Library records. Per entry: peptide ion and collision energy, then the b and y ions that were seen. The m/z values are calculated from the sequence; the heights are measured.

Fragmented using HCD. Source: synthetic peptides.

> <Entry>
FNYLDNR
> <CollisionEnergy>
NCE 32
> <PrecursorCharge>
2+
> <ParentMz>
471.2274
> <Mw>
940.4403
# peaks
peak_mz: 289.1619 | i: 100 | ann: y2
peak_mz: 680.3362 | i: 90 | ann: y5
peak_mz: 262.1186 | i: 50 | ann: b2
peak_mz: 404.1888 | i: 47 | ann: y3
peak_mz: 517.2729 | i: 45 | ann: y4
peak_mz: 794.3792 | i: 38 | ann: y6
peak_mz: 175.1190 | i: 9 | ann: y1
peak_mz: 425.1819 | i: 5 | ann: b3
peak_mz: 340.6718 | i: 1 | ann: y5²⁺

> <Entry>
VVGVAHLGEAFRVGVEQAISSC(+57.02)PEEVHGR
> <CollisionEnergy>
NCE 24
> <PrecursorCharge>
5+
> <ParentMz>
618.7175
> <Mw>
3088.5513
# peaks
peak_mz: 579.2538 | i: 100 | ann: y10²⁺
peak_mz: 199.1441 | i: 86 | ann: b2
peak_mz: 823.4057 | i: 52 | ann: y7
peak_mz: 412.2065 | i: 50 | ann: y7²⁺
peak_mz: 910.4943 | i: 41 | ann: b18²⁺
peak_mz: 635.7959 | i: 39 | ann: y11²⁺
peak_mz: 492.2218 | i: 26 | ann: y8²⁺
peak_mz: 607.3320 | i: 24 | ann: b18³⁺
peak_mz: 874.9758 | i: 23 | ann: b17²⁺
peak_mz: 671.3145 | i: 22 | ann: y12²⁺
peak_mz: 810.9465 | i: 22 | ann: b16²⁺
peak_mz: 583.6530 | i: 21 | ann: b17³⁺
peak_mz: 535.7378 | i: 21 | ann: y9²⁺
peak_mz: 369.1993 | i: 15 | ann: y3
peak_mz: 805.3887 | i: 14 | ann: y22³⁺
peak_mz: 597.3104 | i: 12 | ann: y5
peak_mz: 424.1997 | i: 11 | ann: y11³⁺
peak_mz: 468.2677 | i: 9 | ann: y4
peak_mz: 232.1404 | i: 9 | ann: y2
peak_mz: 746.4252 | i: 8 | ann: b15²⁺
peak_mz: 726.3529 | i: 8 | ann: y6
peak_mz: 743.3674 | i: 7 | ann: y20³⁺
peak_mz: 1157.5004 | i: 7 | ann: y10
peak_mz: 256.1656 | i: 7 | ann: b3
peak_mz: 735.3437 | i: 6 | ann: y13²⁺
peak_mz: 674.0374 | i: 6 | ann: b20³⁺
peak_mz: 668.3802 | i: 5 | ann: b13²⁺
peak_mz: 983.4363 | i: 5 | ann: y8
peak_mz: 386.5050 | i: 5 | ann: y10³⁺
peak_mz: 175.1190 | i: 4 | ann: y1
peak_mz: 967.0363 | i: 3 | ann: b19²⁺
peak_mz: 862.4781 | i: 3 | ann: b9
peak_mz: 645.0267 | i: 3 | ann: b19³⁺
peak_mz: 355.2340 | i: 2 | ann: b4
peak_mz: 234.6375 | i: 2 | ann: y4²⁺
peak_mz: 540.9667 | i: 2 | ann: b16³⁺
peak_mz: 328.4836 | i: 2 | ann: y8³⁺
peak_mz: 447.8787 | i: 1 | ann: y12³⁺
peak_mz: 185.1033 | i: 1 | ann: y3²⁺

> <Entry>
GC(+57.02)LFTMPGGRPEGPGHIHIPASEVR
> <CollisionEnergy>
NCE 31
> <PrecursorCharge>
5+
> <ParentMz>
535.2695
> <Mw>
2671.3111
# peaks
peak_mz: 655.0134 | i: 100 | ann: y19³⁺
peak_mz: 658.3519 | i: 97 | ann: y6
peak_mz: 218.0594 | i: 45 | ann: b2
peak_mz: 329.6796 | i: 20 | ann: y6²⁺
peak_mz: 732.3761 | i: 20 | ann: y21³⁺
peak_mz: 274.1874 | i: 18 | ann: y2
peak_mz: 908.4948 | i: 16 | ann: y8
peak_mz: 698.6935 | i: 15 | ann: y20³⁺
peak_mz: 771.4359 | i: 14 | ann: y7
peak_mz: 331.1435 | i: 12 | ann: b3
peak_mz: 490.2620 | i: 11 | ann: y4
peak_mz: 175.1190 | i: 11 | ann: y1
peak_mz: 454.7511 | i: 9 | ann: y8²⁺
peak_mz: 561.2991 | i: 9 | ann: y5
peak_mz: 622.6625 | i: 8 | ann: y18³⁺
peak_mz: 982.0165 | i: 7 | ann: y19²⁺
peak_mz: 781.3989 | i: 5 | ann: y22³⁺
peak_mz: 685.3704 | i: 5 | ann: y13²⁺
peak_mz: 587.7784 | i: 5 | ann: b11²⁺
peak_mz: 457.2494 | i: 4 | ann: y13³⁺
peak_mz: 798.4181 | i: 4 | ann: y15²⁺
peak_mz: 579.2595 | i: 3 | ann: b5
peak_mz: 608.3333 | i: 3 | ann: y11²⁺
peak_mz: 728.3594 | i: 3 | ann: b21³⁺
peak_mz: 511.2931 | i: 2 | ann: y9²⁺
peak_mz: 438.2422 | i: 2 | ann: y12³⁺
peak_mz: 403.2299 | i: 2 | ann: y3

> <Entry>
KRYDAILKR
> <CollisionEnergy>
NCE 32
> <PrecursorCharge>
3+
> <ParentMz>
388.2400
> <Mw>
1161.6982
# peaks
peak_mz: 416.2980 | i: 100 | ann: y3
peak_mz: 175.1190 | i: 35 | ann: y1
peak_mz: 303.2139 | i: 33 | ann: y2
peak_mz: 634.3307 | i: 30 | ann: b5
peak_mz: 563.2936 | i: 25 | ann: b4
peak_mz: 529.3820 | i: 16 | ann: y4
peak_mz: 282.1505 | i: 10 | ann: b4²⁺
peak_mz: 600.4191 | i: 9 | ann: y5
peak_mz: 747.4148 | i: 8 | ann: b6
peak_mz: 300.7132 | i: 7 | ann: y5²⁺
peak_mz: 208.6526 | i: 7 | ann: y3²⁺
peak_mz: 517.8089 | i: 5 | ann: y8²⁺
peak_mz: 317.6690 | i: 5 | ann: b5²⁺
peak_mz: 265.1947 | i: 5 | ann: y4²⁺
peak_mz: 448.2667 | i: 3 | ann: b3
peak_mz: 285.2033 | i: 2 | ann: b2
peak_mz: 374.2110 | i: 2 | ann: b6²⁺
peak_mz: 860.4988 | i: 1 | ann: b7
peak_mz: 715.4461 | i: 1 | ann: y6
peak_mz: 224.6370 | i: 1 | ann: b3²⁺
peak_mz: 878.5094 | i: 1 | ann: y7
peak_mz: 358.2267 | i: 1 | ann: y6²⁺

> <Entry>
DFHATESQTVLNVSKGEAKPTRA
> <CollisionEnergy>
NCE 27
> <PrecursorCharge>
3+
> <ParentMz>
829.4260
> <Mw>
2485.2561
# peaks
peak_mz: 1044.5796 | i: 100 | ann: y10
peak_mz: 1044.0582 | i: 74 | ann: y20²⁺
peak_mz: 1008.5397 | i: 69 | ann: y19²⁺
peak_mz: 400.1616 | i: 60 | ann: b3
peak_mz: 471.1987 | i: 32 | ann: b4
peak_mz: 893.4945 | i: 31 | ann: y17²⁺
peak_mz: 958.0158 | i: 24 | ann: y18²⁺
peak_mz: 444.2565 | i: 22 | ann: y4
peak_mz: 685.8912 | i: 16 | ann: y13²⁺
peak_mz: 643.3886 | i: 14 | ann: y6
peak_mz: 522.7935 | i: 11 | ann: y10²⁺
peak_mz: 721.8492 | i: 10 | ann: b13²⁺
peak_mz: 572.2463 | i: 10 | ann: b5
peak_mz: 772.4312 | i: 9 | ann: y7
peak_mz: 572.3515 | i: 8 | ann: y5
peak_mz: 701.2889 | i: 8 | ann: b6
peak_mz: 785.9492 | i: 8 | ann: y15²⁺
peak_mz: 1143.6481 | i: 8 | ann: y11
peak_mz: 849.9785 | i: 7 | ann: y16²⁺
peak_mz: 735.4254 | i: 7 | ann: y14²⁺
peak_mz: 1116.4956 | i: 7 | ann: b10
peak_mz: 1022.0107 | i: 6 | ann: b19²⁺
peak_mz: 957.5476 | i: 6 | ann: y9
peak_mz: 1257.6909 | i: 6 | ann: y12
peak_mz: 629.3491 | i: 6 | ann: y12²⁺
peak_mz: 415.2299 | i: 6 | ann: y8²⁺
peak_mz: 1112.5876 | i: 5 | ann: y21²⁺
peak_mz: 1229.5797 | i: 5 | ann: b11
peak_mz: 509.2173 | i: 4 | ann: b9²⁺
peak_mz: 558.7515 | i: 4 | ann: b10²⁺

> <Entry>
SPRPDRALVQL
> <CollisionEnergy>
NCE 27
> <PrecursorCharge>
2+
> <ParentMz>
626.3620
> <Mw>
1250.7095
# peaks
peak_mz: 553.2729 | i: 100 | ann: b5
peak_mz: 560.8147 | i: 99 | ann: b10²⁺
peak_mz: 911.5309 | i: 89 | ann: y8
peak_mz: 699.4512 | i: 84 | ann: y6
peak_mz: 496.7854 | i: 74 | ann: b9²⁺
peak_mz: 534.3196 | i: 53 | ann: y9²⁺
peak_mz: 341.1932 | i: 43 | ann: b3
peak_mz: 260.1605 | i: 35 | ann: y2
peak_mz: 132.1019 | i: 24 | ann: y1
peak_mz: 447.2512 | i: 24 | ann: b8²⁺
peak_mz: 582.8460 | i: 23 | ann: y10²⁺
peak_mz: 355.1906 | i: 19 | ann: b6²⁺

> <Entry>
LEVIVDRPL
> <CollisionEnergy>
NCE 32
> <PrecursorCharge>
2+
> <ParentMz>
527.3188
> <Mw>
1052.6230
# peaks
peak_mz: 243.1339 | i: 100 | ann: b2
peak_mz: 599.3511 | i: 84 | ann: y5
peak_mz: 712.4352 | i: 76 | ann: y6
peak_mz: 811.5036 | i: 74 | ann: y7
peak_mz: 342.2024 | i: 25 | ann: b3
peak_mz: 500.2827 | i: 23 | ann: y4
peak_mz: 385.2558 | i: 15 | ann: y3
peak_mz: 940.5462 | i: 12 | ann: y8
peak_mz: 229.1547 | i: 7 | ann: y2
peak_mz: 922.5356 | i: 3 | ann: b8
peak_mz: 455.2864 | i: 3 | ann: b4
peak_mz: 825.4828 | i: 2 | ann: b7
peak_mz: 356.7213 | i: 1 | ann: y6²⁺
peak_mz: 300.1792 | i: 1 | ann: y5²⁺
peak_mz: 406.2554 | i: 1 | ann: y7²⁺
peak_mz: 132.1019 | i: 1 | ann: y1

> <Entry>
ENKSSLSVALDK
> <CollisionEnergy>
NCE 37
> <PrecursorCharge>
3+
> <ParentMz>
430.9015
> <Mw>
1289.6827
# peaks
peak_mz: 262.1397 | i: 100 | ann: y2
peak_mz: 446.2609 | i: 77 | ann: y4
peak_mz: 147.1128 | i: 54 | ann: y1
peak_mz: 375.2238 | i: 39 | ann: y3
peak_mz: 632.3614 | i: 20 | ann: y6
peak_mz: 545.3293 | i: 16 | ann: y5
peak_mz: 459.2198 | i: 6 | ann: b4
peak_mz: 546.2518 | i: 5 | ann: b5
peak_mz: 372.1878 | i: 3 | ann: b3
peak_mz: 746.3679 | i: 2 | ann: b7
peak_mz: 188.1155 | i: 2 | ann: y3²⁺
peak_mz: 244.0928 | i: 2 | ann: b2
peak_mz: 330.1716 | i: 1 | ann: b6²⁺
peak_mz: 316.6843 | i: 1 | ann: y6²⁺

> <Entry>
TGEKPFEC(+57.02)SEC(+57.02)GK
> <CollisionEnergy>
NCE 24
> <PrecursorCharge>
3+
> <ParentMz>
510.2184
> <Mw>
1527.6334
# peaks
peak_mz: 714.3001 | i: 100 | ann: y12²⁺
peak_mz: 580.2396 | i: 70 | ann: y5
peak_mz: 685.7894 | i: 59 | ann: y11²⁺
peak_mz: 159.0764 | i: 51 | ann: b2
peak_mz: 740.2702 | i: 43 | ann: y6
peak_mz: 395.1925 | i: 41 | ann: b7²⁺
peak_mz: 370.6387 | i: 37 | ann: y6²⁺
peak_mz: 475.2078 | i: 33 | ann: b8²⁺
peak_mz: 493.2075 | i: 26 | ann: y4
peak_mz: 789.3777 | i: 25 | ann: b7
peak_mz: 621.2681 | i: 25 | ann: y10²⁺
peak_mz: 364.1649 | i: 19 | ann: y3
peak_mz: 660.3351 | i: 17 | ann: b6
peak_mz: 147.1128 | i: 13 | ann: y1
peak_mz: 557.2206 | i: 12 | ann: y9²⁺
peak_mz: 204.1343 | i: 11 | ann: y2
peak_mz: 288.1190 | i: 10 | ann: b3
peak_mz: 1113.4340 | i: 8 | ann: y9
peak_mz: 330.6712 | i: 7 | ann: b6²⁺
peak_mz: 869.3128 | i: 5 | ann: y7
peak_mz: 435.1600 | i: 5 | ann: y7²⁺
peak_mz: 416.2140 | i: 5 | ann: b4
peak_mz: 290.6234 | i: 5 | ann: y5²⁺

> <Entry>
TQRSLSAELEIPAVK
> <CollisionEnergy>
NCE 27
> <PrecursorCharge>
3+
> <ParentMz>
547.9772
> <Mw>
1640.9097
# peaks
peak_mz: 656.3978 | i: 100 | ann: y6
peak_mz: 873.4424 | i: 95 | ann: b8
peak_mz: 414.2711 | i: 84 | ann: y4
peak_mz: 769.4818 | i: 69 | ann: y7
peak_mz: 527.3552 | i: 50 | ann: y5
peak_mz: 744.3999 | i: 49 | ann: b7
peak_mz: 437.2249 | i: 37 | ann: b8²⁺
peak_mz: 673.3628 | i: 25 | ann: b6
peak_mz: 586.3307 | i: 20 | ann: b5
peak_mz: 898.5244 | i: 19 | ann: y8
peak_mz: 385.2445 | i: 16 | ann: y7²⁺
peak_mz: 493.7669 | i: 14 | ann: b9²⁺
peak_mz: 1115.5691 | i: 11 | ann: b10
peak_mz: 558.2882 | i: 11 | ann: b10²⁺
peak_mz: 372.7036 | i: 10 | ann: b7²⁺
peak_mz: 986.5266 | i: 9 | ann: b9
peak_mz: 147.1128 | i: 8 | ann: y1
peak_mz: 706.9090 | i: 7 | ann: y13²⁺
peak_mz: 337.1850 | i: 7 | ann: b6²⁺
peak_mz: 969.5615 | i: 7 | ann: y9
peak_mz: 246.1812 | i: 6 | ann: y2
peak_mz: 207.6392 | i: 5 | ann: y4²⁺
peak_mz: 473.2467 | i: 4 | ann: b4
peak_mz: 230.1135 | i: 4 | ann: b2
peak_mz: 317.2183 | i: 4 | ann: y3
peak_mz: 1056.5935 | i: 4 | ann: y10
peak_mz: 770.9383 | i: 1 | ann: y14²⁺
peak_mz: 1228.6532 | i: 1 | ann: b11
peak_mz: 293.6690 | i: 1 | ann: b5²⁺